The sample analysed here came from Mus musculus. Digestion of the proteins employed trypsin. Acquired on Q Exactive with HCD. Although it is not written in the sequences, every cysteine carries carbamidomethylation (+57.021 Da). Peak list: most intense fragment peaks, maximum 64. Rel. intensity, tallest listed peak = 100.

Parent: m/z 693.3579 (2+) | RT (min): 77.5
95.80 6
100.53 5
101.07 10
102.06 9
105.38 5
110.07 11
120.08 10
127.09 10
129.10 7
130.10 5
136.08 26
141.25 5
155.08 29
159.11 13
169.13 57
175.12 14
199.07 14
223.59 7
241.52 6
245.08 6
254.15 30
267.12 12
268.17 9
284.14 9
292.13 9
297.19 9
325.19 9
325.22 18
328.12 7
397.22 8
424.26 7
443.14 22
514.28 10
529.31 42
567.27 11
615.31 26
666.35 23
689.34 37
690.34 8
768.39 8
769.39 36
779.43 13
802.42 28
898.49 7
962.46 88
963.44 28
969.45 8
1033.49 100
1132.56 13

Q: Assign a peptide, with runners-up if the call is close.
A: VGPVACLCPGLSR (high, 99%)

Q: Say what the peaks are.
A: 127.09 -> int(GP-CO); 129.10 -> a2; 155.08 -> int(GP); 175.12 -> y1; 254.15 -> b3; 268.17 -> int(PVA); 325.19 -> int(GPVA); 424.26 -> b5; 529.31 -> y5; 615.31 -> y11++; 689.34 -> y6; 802.42 -> y7; 962.46 -> y8; 1033.49 -> y9; 1132.56 -> y10

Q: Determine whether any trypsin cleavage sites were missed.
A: Zero.

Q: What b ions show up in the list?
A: b3 and b5.

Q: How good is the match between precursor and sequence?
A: The mass error is +4.1 ppm, as the calculated m/z is 693.3550.

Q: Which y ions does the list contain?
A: y1, y5, y6, y7, y8, y9, y10 and y11.